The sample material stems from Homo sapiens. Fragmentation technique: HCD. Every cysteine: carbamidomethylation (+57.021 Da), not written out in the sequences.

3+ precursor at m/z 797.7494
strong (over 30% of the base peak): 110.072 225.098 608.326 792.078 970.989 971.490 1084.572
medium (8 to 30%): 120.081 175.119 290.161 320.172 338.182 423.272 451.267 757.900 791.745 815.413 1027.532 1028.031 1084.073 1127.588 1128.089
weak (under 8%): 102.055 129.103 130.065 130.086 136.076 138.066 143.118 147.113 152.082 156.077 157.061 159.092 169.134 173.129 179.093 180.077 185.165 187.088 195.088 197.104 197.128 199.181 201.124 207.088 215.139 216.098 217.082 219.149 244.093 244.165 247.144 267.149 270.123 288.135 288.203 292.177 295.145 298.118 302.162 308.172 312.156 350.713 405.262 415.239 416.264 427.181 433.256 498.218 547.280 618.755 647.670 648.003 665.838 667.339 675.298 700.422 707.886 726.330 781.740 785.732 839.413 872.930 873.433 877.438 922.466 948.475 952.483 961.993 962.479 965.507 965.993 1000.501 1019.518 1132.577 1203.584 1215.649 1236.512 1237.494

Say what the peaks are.
175.119 is y1 +R, 288.203 is y2 +L, 416.264 is y3 +Q, 700.422 is y5 +QR, 350.713 is y5++, 415.239 is y6++ +E, 1215.649 is y10, 608.326 is y10++, 665.838 is y11++ +N(+0.98), 757.900 is y13++ +AI, 815.413 is y14++ +D, 872.930 is y15++ +D, 922.466 is y16++ +V, 970.989 is y17++ +P, 1027.532 is y18++ +L, 1084.073 is y19++ +L, 1127.588 is y20++ +S, 225.098 is b2 +HS, 338.182 is b3 +L, 451.267 is b4 +L, 877.438 is b8, 948.475 is b9 +A, 962.479 is y17-NH3++, 207.088 is b2-H2O, 320.172 is b3-H2O, 433.256 is b4-H2O, 197.104 is a2, 423.272 is a4, 791.745 is prec-H2O+++, 792.078 is prec-NH3+++, 169.134 is PV-CO internal, 173.129 is SL-CO internal, 197.128 is PV internal, 201.124 is SL internal, 217.082 is SE internal, 312.156 is PVD internal, 427.181 is PVDD internal, 498.218 is PVDDA internal, 102.055 is imm(E), 110.072 is imm(H), 873.433 is y15++ isotope, 971.490 is y17++ isotope, 1028.031 is y18++ isotope, 1084.572 is y19++ isotope, 1128.089 is y20++ isotope

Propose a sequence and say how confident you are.
HSLLPVDDAIN(+0.98)GLSEEQRQLR
Estimated confidence: high, 99%

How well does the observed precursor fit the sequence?
Taking 797.7469 as the calculated m/z, the error equals +3.1 ppm.

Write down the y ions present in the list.
y1, y2, y3, y5, y6, y10, y11, y13, y14, y15, y16, y17, y18, y19 and y20.

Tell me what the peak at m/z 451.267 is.
It is b4 at m/z 451.267: the first 4 residues (HSLL), charge 1+.

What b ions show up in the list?
b2, b3, b4, b8 and b9.